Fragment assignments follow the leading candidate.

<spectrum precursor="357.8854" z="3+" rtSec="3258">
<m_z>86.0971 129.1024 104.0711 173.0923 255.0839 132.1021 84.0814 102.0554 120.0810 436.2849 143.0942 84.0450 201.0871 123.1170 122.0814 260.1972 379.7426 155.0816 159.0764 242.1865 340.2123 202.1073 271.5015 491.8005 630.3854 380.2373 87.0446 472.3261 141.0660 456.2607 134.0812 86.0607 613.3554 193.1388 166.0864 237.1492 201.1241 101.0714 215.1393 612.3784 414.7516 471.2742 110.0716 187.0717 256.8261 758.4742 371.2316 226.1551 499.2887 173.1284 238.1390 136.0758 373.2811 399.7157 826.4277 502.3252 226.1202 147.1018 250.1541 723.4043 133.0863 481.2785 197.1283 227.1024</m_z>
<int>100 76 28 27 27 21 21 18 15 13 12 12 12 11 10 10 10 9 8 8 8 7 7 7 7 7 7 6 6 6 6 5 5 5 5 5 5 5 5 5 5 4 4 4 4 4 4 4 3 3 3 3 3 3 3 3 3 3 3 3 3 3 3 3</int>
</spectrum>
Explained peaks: 132.1021: y1 +L, 260.1972: y2 +K, 373.2811: y3 +L, 502.3252: y4 +E, 630.3854: y5 +Q, 758.4742: y6 +K, 379.7426: y6++, 436.2849: y7++ +L, 201.0871: b2 +AE, 242.1865: y2-H2O, 612.3784: y5-H2O, 613.3554: y5-NH3, 371.2316: y6-NH3++, 491.8005: y8-H2O++, 173.0923: a2, 499.2887: int(ELKQ), 84.0450: imm(E-H2O), 84.0814: imm(K-NH3), 86.0971: imm(L/I), 101.0714: imm(Q), 102.0554: imm(E)
Top hit: AELKQELKL, very high, 99%
Molecular formula: C48H86N12O15 | Calculated mass: 1070.6336 Da | Intensity explained: 46% | Bonds covered: 7 of 8 | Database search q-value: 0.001 | Source protein: Myocardin-related transcription factor A (MRTFA, Q969V6) | Residues: 353-361 | Precursor neutral mass: 1070.634 Da | Residues whose order the peaks leave open: A1-E2

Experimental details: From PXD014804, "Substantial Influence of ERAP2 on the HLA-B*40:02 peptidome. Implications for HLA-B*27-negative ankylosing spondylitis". The sample analysed here came from Homo sapiens. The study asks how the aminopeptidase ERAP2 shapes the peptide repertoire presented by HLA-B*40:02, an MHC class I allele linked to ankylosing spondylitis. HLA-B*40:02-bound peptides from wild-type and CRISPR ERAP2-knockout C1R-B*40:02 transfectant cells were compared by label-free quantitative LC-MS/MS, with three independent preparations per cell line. Which protease was used? None; the peptides were measured undigested. Acquisition: HCD on Q Exactive.